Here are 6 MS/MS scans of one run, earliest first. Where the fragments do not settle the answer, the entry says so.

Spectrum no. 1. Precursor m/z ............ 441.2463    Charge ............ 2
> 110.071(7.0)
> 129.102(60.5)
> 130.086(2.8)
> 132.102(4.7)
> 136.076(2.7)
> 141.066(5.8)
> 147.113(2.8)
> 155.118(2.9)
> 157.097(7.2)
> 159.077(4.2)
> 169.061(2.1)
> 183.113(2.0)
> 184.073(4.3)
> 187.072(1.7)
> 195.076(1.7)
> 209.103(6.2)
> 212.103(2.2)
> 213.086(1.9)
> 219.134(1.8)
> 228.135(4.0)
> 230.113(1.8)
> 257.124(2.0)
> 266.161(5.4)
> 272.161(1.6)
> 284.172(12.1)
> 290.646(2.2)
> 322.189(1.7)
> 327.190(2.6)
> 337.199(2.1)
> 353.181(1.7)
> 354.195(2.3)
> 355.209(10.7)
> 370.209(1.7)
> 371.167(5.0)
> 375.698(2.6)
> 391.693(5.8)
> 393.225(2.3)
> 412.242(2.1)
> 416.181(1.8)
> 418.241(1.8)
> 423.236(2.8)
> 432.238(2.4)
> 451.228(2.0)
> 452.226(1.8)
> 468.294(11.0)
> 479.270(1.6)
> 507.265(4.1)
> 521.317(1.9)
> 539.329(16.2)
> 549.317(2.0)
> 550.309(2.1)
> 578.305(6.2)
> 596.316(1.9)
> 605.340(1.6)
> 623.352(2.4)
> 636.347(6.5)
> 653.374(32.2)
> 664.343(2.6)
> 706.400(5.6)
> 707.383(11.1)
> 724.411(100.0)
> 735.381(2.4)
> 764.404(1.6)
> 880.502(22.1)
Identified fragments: 147.11 (y1 +K), 355.21 (y3 +HA), 468.29 (y4 +I), 539.33 (y5 +A), 157.10 (b2 +GV), 664.34 (b7), 735.38 (b8 +A), 130.09 (y1-17), 337.20 (y3-18), 707.38 (y7-18), 354.20 (y7-18^2+), 129.10 (a2), 636.35 (a7), 432.24 (precursor-18^2+), 322.19 (AIH internal), 393.23 (AIHA internal), 110.07 (imm H)
First choice: GVEGAIHAK (0.80); or DLNALHKA (0.15)

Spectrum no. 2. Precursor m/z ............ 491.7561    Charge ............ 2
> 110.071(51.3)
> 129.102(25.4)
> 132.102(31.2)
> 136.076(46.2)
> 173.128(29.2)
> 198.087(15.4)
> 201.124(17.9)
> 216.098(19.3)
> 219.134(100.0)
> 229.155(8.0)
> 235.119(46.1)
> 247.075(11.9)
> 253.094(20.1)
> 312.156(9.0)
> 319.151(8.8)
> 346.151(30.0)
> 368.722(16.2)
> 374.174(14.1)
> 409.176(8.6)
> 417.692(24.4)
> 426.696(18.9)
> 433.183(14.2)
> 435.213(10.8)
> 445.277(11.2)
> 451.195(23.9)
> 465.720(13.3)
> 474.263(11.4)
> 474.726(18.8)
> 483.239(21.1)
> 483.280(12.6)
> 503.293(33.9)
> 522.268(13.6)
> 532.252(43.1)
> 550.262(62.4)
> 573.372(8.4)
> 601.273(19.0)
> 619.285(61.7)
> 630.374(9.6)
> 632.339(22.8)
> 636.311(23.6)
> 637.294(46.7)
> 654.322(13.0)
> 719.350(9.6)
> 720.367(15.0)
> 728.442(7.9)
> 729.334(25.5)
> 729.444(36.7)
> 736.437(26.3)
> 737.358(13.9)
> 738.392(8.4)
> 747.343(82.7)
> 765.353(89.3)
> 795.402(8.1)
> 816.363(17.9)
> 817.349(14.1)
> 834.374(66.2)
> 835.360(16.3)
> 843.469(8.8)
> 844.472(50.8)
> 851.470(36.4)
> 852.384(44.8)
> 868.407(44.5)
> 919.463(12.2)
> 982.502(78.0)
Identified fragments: 132.10 (y1 +L), 445.28 (y4 +GQK), 573.37 (y5 +K), 736.44 (y6 +Y), 368.72 (y6^2+), 851.47 (y7 +D), 247.08 (b2 +MD), 417.69 (b7-17^2+), 483.24 (precursor-17^2+), 982.50 (precursor), 136.08 (imm Y)
First choice: MDYKGQKL (0.85); or none of these (0.15)
Intensity explained: 18%
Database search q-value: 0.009
Likely co-fragmented peptide: HPESVSQSL (2+), giving 219.13 (y2), 235.12 (b2), 451.20 (b4), 550.26 (b5), 637.29 (b6), 765.35 (b7), 852.38 (b8)

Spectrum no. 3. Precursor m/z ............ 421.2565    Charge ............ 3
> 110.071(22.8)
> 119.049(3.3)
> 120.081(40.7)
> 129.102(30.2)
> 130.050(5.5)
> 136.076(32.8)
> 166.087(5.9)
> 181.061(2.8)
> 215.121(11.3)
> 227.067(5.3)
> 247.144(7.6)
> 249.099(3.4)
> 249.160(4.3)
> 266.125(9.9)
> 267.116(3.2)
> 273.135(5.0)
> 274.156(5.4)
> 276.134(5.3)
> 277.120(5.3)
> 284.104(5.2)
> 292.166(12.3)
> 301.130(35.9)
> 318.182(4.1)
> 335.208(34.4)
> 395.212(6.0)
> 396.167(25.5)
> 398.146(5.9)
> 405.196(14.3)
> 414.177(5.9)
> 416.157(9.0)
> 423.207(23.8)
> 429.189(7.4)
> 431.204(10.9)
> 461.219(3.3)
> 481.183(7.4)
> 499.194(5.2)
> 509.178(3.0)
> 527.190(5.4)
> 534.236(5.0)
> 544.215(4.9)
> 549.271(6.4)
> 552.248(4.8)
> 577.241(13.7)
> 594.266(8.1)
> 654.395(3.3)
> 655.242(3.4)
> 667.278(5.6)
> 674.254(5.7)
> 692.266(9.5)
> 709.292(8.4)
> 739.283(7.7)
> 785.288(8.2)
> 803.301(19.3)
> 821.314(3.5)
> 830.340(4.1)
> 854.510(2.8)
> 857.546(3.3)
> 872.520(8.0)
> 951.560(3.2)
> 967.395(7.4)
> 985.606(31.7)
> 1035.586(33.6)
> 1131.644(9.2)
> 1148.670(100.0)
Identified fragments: none made
First choice: not identified
A peptide near this m/z would explain some peaks: KYMEDYHQF (3+), giving 166.09 (y1), 292.17 (b2), 423.21 (b3), 431.20 (y3), 552.25 (b4), 594.27 (y4), 667.28 (b5), 709.29 (y5), 830.34 (b6), 967.40 (b7)

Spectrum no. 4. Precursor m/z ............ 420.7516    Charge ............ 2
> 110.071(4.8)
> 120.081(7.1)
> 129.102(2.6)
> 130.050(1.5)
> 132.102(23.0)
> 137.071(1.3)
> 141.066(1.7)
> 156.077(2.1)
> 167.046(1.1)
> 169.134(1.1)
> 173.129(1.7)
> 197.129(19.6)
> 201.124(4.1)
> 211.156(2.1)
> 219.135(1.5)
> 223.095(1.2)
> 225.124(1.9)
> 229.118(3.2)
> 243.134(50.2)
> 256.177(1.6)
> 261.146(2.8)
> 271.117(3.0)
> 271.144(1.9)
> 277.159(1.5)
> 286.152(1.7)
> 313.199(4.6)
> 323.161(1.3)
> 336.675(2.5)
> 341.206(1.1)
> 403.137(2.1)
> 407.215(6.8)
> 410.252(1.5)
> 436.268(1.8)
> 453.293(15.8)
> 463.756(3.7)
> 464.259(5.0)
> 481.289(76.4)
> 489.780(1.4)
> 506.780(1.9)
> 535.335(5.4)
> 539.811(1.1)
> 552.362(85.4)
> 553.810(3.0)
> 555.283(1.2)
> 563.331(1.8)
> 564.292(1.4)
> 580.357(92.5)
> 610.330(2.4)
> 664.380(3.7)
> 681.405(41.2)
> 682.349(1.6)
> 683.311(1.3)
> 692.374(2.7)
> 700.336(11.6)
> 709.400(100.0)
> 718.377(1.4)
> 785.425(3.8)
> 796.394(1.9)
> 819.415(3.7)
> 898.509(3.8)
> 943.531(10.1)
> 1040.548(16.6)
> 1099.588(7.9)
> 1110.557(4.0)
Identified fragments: 132.10 (y1 +L), 261.15 (y2 +E), 256.18 (b2 +RV), 313.20 (b3 +G), 410.25 (b4 +P), 481.29 (b5 +A), 580.36 (b6 +V), 709.40 (b7 +E), 243.13 (y2-18), 464.26 (b5-17), 563.33 (b6-17), 692.37 (b7-17), 453.29 (a5), 552.36 (a6), 681.41 (a7), 201.12 (VE-28 internal), 229.12 (VE internal)
First choice: RVGPAVEL (0.95)
Intensity explained: 75%
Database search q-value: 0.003

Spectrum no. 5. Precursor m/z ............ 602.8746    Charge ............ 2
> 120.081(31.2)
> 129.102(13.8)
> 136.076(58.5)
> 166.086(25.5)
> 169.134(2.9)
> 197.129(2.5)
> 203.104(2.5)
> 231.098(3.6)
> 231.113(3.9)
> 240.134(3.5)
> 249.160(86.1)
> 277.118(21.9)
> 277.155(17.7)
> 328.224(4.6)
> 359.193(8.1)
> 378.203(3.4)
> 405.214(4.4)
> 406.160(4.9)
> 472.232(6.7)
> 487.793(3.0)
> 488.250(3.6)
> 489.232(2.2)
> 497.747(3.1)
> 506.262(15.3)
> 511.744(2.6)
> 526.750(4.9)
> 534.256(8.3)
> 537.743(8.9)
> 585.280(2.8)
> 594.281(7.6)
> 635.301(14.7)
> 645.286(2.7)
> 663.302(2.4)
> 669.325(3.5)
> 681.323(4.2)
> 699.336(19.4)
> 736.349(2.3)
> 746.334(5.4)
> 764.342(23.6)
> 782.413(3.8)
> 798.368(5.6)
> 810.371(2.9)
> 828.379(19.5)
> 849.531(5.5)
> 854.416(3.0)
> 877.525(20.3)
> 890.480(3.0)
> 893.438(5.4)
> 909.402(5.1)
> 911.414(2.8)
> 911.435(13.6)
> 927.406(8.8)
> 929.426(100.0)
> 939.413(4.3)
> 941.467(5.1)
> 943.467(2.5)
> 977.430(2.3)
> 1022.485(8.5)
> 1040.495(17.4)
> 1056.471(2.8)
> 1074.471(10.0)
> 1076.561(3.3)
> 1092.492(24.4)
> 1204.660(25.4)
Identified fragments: none made
First choice: unidentified
A peptide near this m/z would explain some peaks: LYTEKFEEF (2+), giving 166.09 (y1), 277.16 (b2), 378.20 (b3), 699.34 (y5), 782.41 (b6), 828.38 (y6), 929.43 (y7), 1040.50 (b8), 1092.49 (y8)

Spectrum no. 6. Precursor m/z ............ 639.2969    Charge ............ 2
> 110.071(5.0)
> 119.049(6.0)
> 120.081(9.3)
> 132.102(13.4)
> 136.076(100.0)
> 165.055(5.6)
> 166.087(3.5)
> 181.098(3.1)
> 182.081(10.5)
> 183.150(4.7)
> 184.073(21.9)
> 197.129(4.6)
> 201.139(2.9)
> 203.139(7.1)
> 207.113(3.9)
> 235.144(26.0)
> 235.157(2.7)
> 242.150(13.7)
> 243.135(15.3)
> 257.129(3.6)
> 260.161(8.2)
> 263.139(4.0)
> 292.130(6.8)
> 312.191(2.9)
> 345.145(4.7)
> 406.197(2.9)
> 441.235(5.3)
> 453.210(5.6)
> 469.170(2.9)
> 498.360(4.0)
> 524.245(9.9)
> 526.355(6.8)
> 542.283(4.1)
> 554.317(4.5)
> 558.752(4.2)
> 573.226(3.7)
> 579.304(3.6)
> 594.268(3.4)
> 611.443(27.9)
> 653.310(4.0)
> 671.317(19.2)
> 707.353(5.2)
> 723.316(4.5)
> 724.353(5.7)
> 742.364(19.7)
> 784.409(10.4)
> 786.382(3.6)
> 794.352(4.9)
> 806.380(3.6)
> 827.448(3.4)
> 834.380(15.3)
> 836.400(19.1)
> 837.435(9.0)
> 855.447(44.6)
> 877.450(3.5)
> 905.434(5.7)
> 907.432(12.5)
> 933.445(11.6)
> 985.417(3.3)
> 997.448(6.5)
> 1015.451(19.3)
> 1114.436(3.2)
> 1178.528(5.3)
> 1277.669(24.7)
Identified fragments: 182.08 (y1 +Y), 345.15 (y2 +Y), 1015.45 (y8), 1178.53 (y9 +Y), 263.14 (b2 +VY), 786.38 (b7), 933.45 (b8 +F), 997.45 (y8-18), 235.14 (a2), 453.21 (SDLH internal), 110.07 (imm H), 120.08 (imm F), 136.08 (imm Y)
First choice: VYSDLHAFYY (0.90)
Intensity explained: 33%
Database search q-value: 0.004

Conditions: The sample was sourced from Homo sapiens. Sample conditions: material: primary tumor tissue (large intestine); clinical group: colorectal adenocarcinoma; extract: HLA class I peptides (W6/32 immunoprecipitation). Protease treatment was omitted before the peptides were measured. The mass spectrometer used for acquisition was Orbitrap Ascend.